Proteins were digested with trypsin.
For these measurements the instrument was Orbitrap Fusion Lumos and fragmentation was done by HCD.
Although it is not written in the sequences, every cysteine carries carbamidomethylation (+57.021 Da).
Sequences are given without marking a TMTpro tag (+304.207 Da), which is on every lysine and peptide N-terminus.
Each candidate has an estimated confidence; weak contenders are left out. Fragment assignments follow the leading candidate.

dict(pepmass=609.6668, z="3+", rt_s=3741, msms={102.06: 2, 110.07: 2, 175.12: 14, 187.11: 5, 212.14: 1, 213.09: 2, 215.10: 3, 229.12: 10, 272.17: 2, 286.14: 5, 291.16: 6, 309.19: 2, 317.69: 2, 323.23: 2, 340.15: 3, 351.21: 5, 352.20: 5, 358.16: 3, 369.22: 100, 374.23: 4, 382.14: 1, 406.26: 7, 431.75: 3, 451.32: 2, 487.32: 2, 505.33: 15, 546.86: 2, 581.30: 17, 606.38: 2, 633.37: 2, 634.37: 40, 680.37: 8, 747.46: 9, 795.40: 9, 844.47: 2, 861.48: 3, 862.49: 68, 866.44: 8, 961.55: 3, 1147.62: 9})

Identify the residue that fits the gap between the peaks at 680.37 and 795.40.
The gap is 115.03, which matches aspartate (D), residue mass 115.03.

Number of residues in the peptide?
Length: 14 residues.

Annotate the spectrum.
175.12: y1 +R; 272.17: y2 +P; 369.22: y3 +P; 581.30: y5 +PD; 291.16: y5^2; 680.37: y6 +V; 795.40: y7 +D; 866.44: y8 +A; 406.26: b1 +T; 505.33: b2 +V; 634.37: b3 +E; 747.46: b4 +L; 862.49: b5 +D; 961.55: b6 +V; 1147.62: b8 +AD; 351.21: y3-H2O; 352.20: y3-NH3; 487.32: b2-H2O; 844.47: b5-H2O; 606.38: a3; 187.11: internal DV-CO; 213.09: internal PD; 215.10: internal DV; 229.12: internal VE; 286.14: internal DVA; 340.15: internal ELD-H2O; 358.16: internal ELD; 102.06: immonium E

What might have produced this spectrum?
TVELDVADVPDPPR [0.99]

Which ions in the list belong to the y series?
y1, y2, y3, y5, y6, y7 and y8.

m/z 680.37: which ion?
m/z 680.37, ion y6, the last 6 residues (VPDPPR), charge 1+.

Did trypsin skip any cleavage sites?
No.